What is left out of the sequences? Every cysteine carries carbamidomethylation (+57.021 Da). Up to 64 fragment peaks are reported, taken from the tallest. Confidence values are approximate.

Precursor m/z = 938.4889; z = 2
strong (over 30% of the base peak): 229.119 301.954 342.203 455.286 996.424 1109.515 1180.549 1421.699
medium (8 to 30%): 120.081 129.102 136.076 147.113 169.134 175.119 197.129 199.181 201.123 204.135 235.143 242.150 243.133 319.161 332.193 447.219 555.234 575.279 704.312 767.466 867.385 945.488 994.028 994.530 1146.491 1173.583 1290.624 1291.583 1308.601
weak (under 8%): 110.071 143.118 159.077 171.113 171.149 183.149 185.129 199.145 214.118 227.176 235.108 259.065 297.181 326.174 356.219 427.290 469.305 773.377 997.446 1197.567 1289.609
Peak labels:
y(1) +K: 147.113
y(2) +G: 204.135
y(3) +Q: 332.193
y(4) +D: 447.219
y(5) +Q: 575.279
y(7) +YE: 867.385
y(8) +E: 996.424
y(9) +L: 1109.515
y(10) +A: 1180.549
y(11) +Q: 1308.601
y(12) +L: 1421.699
b(2) +VE: 229.119
b(3) +L: 342.203
b(4) +I: 455.286
b(7) +LQA: 767.466
y(1)-H2O: 129.102
y(11)-NH3: 1291.583
a(2): 201.123
a(4): 427.290
internal-AL: 185.129
internal-LI-CO: 199.181
internal-LI: 227.176
internal-LQ: 242.150
internal-EL: 243.133
internal-ELI: 356.219
internal-ELIL: 469.305
imm. Y: 136.076
Candidate: VELILQALEYEQDQGK
Est. probability: 0.99
Mods: none
Chemical formula: C83H134N20O29
Calculated monoisotopic mass: 1874.9626 Da
Mass error: +0.4 ppm
Cleavages seen: 13 of 15
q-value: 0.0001
Precursor neutral mass: 1874.963 Da

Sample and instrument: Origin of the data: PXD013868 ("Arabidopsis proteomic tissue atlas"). The sample was sourced from Arabidopsis thaliana. Conditions of this sample: strain: Columbia-0; genotype: wild type. Digestion of the proteins employed trypsin. These are HCD spectra acquired on Q Exactive HF.